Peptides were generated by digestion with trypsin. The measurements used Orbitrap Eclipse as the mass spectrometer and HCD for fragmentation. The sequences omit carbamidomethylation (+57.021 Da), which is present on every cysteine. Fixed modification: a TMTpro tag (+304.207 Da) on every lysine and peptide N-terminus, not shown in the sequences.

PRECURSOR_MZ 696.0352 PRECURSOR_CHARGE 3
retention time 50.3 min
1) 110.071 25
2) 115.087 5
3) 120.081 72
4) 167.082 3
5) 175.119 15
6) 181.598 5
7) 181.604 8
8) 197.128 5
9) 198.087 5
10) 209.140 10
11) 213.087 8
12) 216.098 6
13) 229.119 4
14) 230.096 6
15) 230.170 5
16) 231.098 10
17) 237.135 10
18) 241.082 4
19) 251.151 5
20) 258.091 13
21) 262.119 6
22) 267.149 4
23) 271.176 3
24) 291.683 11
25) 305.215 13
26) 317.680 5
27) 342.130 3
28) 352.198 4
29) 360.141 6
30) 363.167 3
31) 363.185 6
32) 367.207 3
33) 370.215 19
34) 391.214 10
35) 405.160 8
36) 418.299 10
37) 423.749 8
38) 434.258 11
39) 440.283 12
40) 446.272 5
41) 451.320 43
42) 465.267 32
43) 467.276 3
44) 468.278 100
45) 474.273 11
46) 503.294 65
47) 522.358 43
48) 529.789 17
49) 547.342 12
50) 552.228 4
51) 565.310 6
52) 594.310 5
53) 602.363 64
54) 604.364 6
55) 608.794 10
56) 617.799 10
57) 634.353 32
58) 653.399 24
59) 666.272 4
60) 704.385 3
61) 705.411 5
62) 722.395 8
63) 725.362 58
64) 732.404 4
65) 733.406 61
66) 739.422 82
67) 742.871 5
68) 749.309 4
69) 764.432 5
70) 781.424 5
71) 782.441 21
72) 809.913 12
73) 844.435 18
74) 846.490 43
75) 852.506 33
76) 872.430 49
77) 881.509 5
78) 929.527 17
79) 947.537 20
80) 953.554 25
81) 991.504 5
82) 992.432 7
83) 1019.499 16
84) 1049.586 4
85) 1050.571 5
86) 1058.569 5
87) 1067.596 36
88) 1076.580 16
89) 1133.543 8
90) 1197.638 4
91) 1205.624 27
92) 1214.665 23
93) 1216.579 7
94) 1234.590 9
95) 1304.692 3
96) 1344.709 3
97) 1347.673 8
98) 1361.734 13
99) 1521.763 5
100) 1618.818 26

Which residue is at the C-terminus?
The residue is arginine (R).

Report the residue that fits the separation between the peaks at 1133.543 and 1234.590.
Gap: 101.047 | Match: threonine (T) | Residue mass: 101.048

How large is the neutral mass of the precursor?
2085.084 Da. Working: subtract the proton mass 1.00728 from the m/z, then multiply by 3.

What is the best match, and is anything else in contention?
YPCFFNTLHVGGTIR [confident]

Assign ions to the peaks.
b1	468.28
y7	739.42
imm F	120.08
y5	503.29
y6	602.36
b3	725.36
b4	872.43
y10	1067.60
y8	852.51
y14	1618.82
y9	953.55
imm H	110.07
y11	1214.67
y7²⁺	370.22
a4	844.44
b5	1019.50
y1	175.12
cleaved tag	305.22
y12	1361.73
int. PC	258.09
y14²⁺	809.91
a1	440.28
int. HV	237.14
int. HV-CO	209.14
b7	1234.59
y7-NH3	722.40
int. PCF	405.16
b8	1347.67
b6	1133.54
b7-H2O	1216.58
int. FN	262.12
int. NT	216.10
int. PC-CO	230.10
y13	1521.76
y10-NH3	1050.57
a5	991.50
int. NT-H2O	198.09
y4	446.27
b9²⁺	742.87
int. LH	251.15
y11-NH3	1197.64
y10-H2O	1049.59
int. PCFF	552.23
int. TLH	352.20
int. PCFFN	666.27
y12-NH3	1344.71
int. FNT	363.17
y2-NH3	271.18
Looks chimeric with: LEGELTEEVEMAK [z=3] - y1 451.32, y2 522.36, b2 547.34, b3 604.36, y3 653.40, b4 733.41, y4 782.44, b5 846.49, y5 881.51, b6 947.54, b7 1076.58, b8 1205.62, b9 1304.69